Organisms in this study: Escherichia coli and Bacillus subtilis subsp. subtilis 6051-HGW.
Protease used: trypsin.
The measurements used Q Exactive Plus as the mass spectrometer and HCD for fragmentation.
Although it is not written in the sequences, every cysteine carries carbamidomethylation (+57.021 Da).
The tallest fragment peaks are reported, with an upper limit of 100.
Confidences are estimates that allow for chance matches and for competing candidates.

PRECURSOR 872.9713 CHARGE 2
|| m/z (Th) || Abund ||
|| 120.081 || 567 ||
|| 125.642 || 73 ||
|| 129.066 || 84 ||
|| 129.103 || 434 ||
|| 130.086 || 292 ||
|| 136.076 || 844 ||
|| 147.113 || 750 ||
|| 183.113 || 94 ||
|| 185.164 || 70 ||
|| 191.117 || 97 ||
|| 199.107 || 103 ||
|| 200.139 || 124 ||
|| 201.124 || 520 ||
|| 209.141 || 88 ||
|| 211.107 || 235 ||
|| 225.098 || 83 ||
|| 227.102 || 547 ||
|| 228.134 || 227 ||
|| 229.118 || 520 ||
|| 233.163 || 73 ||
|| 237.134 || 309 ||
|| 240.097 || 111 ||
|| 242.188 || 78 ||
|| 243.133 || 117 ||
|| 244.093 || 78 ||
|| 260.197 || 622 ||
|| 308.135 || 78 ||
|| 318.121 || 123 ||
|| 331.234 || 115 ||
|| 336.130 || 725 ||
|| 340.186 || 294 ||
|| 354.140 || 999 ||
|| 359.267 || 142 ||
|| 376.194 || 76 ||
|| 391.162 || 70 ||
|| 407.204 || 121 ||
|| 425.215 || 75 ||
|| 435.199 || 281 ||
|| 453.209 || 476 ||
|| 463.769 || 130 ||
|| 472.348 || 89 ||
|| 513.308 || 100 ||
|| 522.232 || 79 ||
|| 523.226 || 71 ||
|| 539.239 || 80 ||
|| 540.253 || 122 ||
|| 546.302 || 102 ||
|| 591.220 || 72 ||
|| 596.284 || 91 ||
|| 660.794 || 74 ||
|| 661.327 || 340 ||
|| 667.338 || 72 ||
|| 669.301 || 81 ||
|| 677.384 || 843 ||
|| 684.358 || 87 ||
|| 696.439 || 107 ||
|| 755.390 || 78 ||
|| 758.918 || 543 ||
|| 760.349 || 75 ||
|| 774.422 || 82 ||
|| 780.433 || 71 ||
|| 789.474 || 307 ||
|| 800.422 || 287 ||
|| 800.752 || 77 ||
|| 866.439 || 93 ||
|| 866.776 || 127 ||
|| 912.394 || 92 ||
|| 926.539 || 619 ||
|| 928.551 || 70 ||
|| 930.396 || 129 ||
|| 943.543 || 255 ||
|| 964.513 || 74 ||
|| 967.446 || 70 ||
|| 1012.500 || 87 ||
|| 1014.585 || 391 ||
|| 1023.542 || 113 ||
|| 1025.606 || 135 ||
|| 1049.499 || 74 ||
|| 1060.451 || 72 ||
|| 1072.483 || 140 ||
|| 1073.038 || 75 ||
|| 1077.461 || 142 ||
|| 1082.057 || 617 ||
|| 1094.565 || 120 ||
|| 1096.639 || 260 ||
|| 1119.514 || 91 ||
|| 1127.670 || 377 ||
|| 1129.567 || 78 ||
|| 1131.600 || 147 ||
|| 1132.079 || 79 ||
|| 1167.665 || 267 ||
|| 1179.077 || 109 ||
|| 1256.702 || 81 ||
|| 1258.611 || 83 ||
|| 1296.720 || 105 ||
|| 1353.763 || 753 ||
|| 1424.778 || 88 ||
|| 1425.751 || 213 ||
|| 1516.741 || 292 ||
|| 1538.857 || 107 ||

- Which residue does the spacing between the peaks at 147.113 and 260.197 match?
  Observed difference: 113.084. Matching residue: leucine or isoleucine (L/I). Residue mass: 113.084.

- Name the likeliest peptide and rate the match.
  EVYPELAEQLELAIK
Match probability: 0.99

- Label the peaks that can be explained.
  147.113 is y1; 260.197 is y2; 331.234 is y3; 943.543 is y8; 1014.585 is y9; 1127.670 is y10; 1256.702 is y11; 1353.763 is y12; 677.384 is y12++; 758.918 is y13++; 229.118 is b2; 129.103 is y1-H2O; 130.086 is y1-NH3; 242.188 is y2-H2O; 463.769 is y8-NH3++; 211.107 is b2-H2O; 201.124 is a2; 340.186 is internal-PEL; 136.076 is imm(Y)
Further peaks fit a co-eluting peptide: ESHVSFDQFLEQAAVHSTELVLK (3+, m/z 872.11): 354.140 is b3; 359.267 is y3; 453.209 is b4; 472.348 is y4; 789.474 is y7; 930.396 is b8; 1025.606 is y9; 1077.461 is b9; 1096.639 is y10; 1424.778 is y13